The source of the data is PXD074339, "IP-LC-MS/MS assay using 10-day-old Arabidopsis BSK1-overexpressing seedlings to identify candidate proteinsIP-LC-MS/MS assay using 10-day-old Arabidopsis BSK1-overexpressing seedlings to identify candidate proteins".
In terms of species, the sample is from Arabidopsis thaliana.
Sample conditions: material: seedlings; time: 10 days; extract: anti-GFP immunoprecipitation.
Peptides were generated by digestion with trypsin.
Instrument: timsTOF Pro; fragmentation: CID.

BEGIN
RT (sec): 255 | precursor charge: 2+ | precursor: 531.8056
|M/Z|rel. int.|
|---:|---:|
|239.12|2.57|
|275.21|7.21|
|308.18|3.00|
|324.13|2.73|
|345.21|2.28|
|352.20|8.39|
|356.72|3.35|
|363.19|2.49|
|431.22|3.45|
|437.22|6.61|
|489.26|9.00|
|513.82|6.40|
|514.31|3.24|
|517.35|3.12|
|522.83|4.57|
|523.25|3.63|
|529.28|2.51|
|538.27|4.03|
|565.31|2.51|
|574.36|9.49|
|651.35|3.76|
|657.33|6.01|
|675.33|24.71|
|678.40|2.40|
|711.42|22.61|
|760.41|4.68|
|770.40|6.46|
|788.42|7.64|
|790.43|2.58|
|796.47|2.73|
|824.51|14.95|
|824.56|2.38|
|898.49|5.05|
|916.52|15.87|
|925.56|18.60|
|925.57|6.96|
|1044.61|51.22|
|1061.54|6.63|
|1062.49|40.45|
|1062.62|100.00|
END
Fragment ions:
mz,ion
275.21,y2
517.35,y4
574.36,y5
711.42,y6
824.51,y7
925.56,y8
239.12,b2
352.20,b3
489.26,b4
675.33,b6
788.42,b7
916.52,b8
770.40,b7-H2O
898.49,b8-H2O
1062.62,precursor
308.18,int IHG
324.13,int HGE
437.22,int IHGE
Match: HTIHGEIKK (confidence 99%)
Modifications: none
Calculated monoisotopic mass: 1061.5982 Da
Precursor error: -1.4 ppm
Intensity explained: 61%
Backbone bonds with an ion: 8 of 8
Protein match: Large ribosomal subunit protein bL33c (rpl33, P56796)
Order not shown by the fragments: none